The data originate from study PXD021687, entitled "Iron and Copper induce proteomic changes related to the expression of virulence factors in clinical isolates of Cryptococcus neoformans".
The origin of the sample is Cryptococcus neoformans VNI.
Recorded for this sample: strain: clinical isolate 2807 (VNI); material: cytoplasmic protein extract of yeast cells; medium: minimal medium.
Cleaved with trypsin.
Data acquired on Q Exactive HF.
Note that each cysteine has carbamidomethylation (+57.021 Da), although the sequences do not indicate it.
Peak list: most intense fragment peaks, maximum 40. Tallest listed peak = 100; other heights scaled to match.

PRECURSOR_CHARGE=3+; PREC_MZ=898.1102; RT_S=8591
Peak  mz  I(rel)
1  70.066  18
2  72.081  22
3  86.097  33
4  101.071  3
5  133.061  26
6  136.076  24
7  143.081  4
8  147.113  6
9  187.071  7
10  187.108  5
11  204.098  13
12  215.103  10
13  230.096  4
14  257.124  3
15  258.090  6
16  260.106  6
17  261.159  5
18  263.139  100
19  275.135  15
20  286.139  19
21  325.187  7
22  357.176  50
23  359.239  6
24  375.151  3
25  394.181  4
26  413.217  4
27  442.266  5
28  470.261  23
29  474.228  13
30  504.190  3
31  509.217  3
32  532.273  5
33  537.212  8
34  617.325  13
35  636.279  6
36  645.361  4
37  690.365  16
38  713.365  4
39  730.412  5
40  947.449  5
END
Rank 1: DVAAIFIEPVQGEGGYVPCPPAFMK
Reliability: probable, 90%
Close rivals: nothing close
PTMs: only the fixed ones
Formula: C124H186N28O35S2
Theoretical neutral mass: 2691.3077 Da
Mass error: +0.4 ppm
Intensity explained: 79%
Bond coverage: 9 of 24
Protein match: 4-aminobutyrate transaminase (CNAG_02852, J9VQ60)
Order not shown by the fragments: D1-V2, E8-V17, P18-C19, P20-M24
Fragment matches: 70.066 -> imm P | 72.081 -> imm V | 86.097 -> imm L/I | 101.071 -> imm Q | 136.076 -> imm Y | 143.081 -> AA internal | 147.113 -> y1 | 187.071 -> GE internal | 187.108 -> a2 | 215.103 -> b2 | 230.096 -> PC-CO internal | 258.090 -> PC internal | 261.159 -> IF internal | 263.139 -> YV internal | 286.139 -> b3 | 325.187 -> PVQ internal | 357.176 -> b4 | 413.217 -> PPAF internal | 442.266 -> a5 | 470.261 -> b5 | 474.228 -> y8++ | 617.325 -> b6 | 690.365 -> y6 | 730.412 -> b7 | 947.449 -> y8